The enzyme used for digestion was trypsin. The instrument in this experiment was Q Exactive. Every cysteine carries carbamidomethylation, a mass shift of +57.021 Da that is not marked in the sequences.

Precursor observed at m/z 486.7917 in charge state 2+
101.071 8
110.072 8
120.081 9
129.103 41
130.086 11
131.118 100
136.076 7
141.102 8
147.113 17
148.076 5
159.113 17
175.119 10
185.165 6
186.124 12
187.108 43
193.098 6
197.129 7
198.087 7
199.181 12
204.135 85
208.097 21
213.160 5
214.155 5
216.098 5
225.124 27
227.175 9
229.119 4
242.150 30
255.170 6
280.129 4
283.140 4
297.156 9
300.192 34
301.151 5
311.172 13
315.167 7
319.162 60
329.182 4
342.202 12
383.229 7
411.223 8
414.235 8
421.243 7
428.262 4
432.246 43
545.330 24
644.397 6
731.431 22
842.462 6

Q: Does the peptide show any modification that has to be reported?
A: Yes (deamidation on N7).

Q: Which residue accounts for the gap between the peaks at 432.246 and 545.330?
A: Observed difference: 113.084. Matching residue: leucine or isoleucine (L/I). Residue mass: 113.084.

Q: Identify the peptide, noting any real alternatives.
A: LQSVIIN[+0.9840]GK
Confidence in the match: 99%
Runners-up: none found

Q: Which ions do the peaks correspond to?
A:
147.113 y1
204.135 y2
319.162 y3
432.246 y4
545.330 y5
644.397 y6
731.431 y7
242.150 b2
329.182 b3
129.103 y1-H2O
130.086 y1-NH3
186.124 y2-H2O
187.108 y2-NH3
301.151 y3-H2O
414.235 y4-H2O
842.462 y8-NH3
421.243 y8-H2O++
225.124 b2-NH3
311.172 b3-H2O
411.223 b4-NH3
214.155 a2
185.165 internal VI-CO
198.087 internal QS-H2O
199.181 internal II-CO
213.160 internal VI
216.098 internal QS
227.175 internal II
229.119 internal IN[+0.9840]
297.156 internal QSV-H2O
300.192 internal SVI
315.167 internal QSV
342.202 internal IIN[+0.9840]
101.071 Imm-Q

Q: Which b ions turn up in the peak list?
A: b2 and b3.